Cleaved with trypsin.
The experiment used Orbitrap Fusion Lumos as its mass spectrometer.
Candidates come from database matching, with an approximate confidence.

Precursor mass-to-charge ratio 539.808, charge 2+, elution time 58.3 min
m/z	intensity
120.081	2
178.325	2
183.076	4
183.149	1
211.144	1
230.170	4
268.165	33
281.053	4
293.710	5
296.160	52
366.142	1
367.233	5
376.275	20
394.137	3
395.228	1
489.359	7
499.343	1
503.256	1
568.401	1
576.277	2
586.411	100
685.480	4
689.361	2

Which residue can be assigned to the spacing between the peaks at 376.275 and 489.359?
gap=113.084; residue=leucine or isoleucine (L/I); residue mass=113.084

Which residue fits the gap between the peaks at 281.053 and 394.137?
The peaks are 113.084 apart, matching leucine or isoleucine (L/I) with residue mass 113.084.

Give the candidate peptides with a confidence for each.
[+42.0106]-AS[+79.9663]LVPLK[+229.1629] - 99%

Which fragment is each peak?
ion	m/z
y1	376.275
y2	489.359
y3	586.411
y4	685.480
b2	281.053
b3	394.137
y3-H2O	568.401
b2-H3PO4	183.076
b3-H3PO4	296.160
b4-H3PO4	395.228
a3	366.142
PL-CO internal	183.149
PL internal	211.144
cleaved tag	230.170

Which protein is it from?
ATP synthase F(0) complex subunit f, mitochondrial (Atp5mf, P56135), residues 2 to 8.